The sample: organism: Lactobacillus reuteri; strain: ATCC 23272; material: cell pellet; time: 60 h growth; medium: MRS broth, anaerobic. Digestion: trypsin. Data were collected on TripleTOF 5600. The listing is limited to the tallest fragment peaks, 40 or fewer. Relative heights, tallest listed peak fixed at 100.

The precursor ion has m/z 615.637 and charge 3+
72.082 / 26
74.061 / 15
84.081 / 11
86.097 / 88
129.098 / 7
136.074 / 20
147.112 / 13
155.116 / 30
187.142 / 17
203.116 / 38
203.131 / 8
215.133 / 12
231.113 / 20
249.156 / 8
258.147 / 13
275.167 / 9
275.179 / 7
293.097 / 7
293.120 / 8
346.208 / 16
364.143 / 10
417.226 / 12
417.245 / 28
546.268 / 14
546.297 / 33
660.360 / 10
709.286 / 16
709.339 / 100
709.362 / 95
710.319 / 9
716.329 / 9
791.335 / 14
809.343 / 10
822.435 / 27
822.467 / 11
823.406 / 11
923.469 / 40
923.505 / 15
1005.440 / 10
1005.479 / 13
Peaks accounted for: y1 (147.112), y1++ (74.061), y2 (275.167), y3 (346.208), y4 (417.245), y5 (546.297), y6 (709.362), y7 (822.435), y8 (923.469), b2 (231.113), b8 (809.343), y2-NH3 (258.147), b8-H2O (791.335), b10-H2O (1005.479), a2 (203.116), imm(V) (72.082), imm(K-NH3) (84.081), imm(L/I) (86.097), imm(Y) (136.074)
Ranking:
- VMGFDTTGLTLYEAAQK	99%
Mods: none; Formula: C82H129N19O27S; Calculated mass: 1843.9026 Da; Bond coverage: 10 of 16; Observed mass: 1843.889 Da